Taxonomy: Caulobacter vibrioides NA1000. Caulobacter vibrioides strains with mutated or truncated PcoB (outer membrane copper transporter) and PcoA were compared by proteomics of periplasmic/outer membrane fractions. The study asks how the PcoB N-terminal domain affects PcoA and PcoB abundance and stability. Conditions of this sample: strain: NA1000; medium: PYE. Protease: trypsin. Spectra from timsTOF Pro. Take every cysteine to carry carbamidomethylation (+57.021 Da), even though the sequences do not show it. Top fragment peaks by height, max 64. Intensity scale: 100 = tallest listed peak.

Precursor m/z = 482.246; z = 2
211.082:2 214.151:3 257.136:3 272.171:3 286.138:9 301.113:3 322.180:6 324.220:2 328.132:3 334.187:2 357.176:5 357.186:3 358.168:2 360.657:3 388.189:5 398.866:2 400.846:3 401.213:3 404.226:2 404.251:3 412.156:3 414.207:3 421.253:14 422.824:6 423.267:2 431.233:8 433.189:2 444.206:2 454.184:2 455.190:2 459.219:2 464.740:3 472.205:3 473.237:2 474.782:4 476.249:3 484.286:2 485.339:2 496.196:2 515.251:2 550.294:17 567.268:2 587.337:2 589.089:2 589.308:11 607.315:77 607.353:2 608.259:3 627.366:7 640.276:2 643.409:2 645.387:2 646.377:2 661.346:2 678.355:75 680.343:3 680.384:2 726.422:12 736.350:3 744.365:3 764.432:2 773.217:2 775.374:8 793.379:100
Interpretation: GLDAGEVFR (secure)
Calculated mass: 962.4821 Da
Protein: Isoleucine--tRNA ligase (ileS, Q9AAA5)
Order taken from the database: G1-L2, V7-R9
Peaks accounted for:
286.14,b3
357.18,b4
388.19,y7-H2O(2+)
404.23,y3-NH3
421.25,y3
473.24,parent-H2O(2+)
550.29,y4
589.31,y5-H2O
607.32,y5
678.36,y6
775.37,y7-H2O
793.38,y7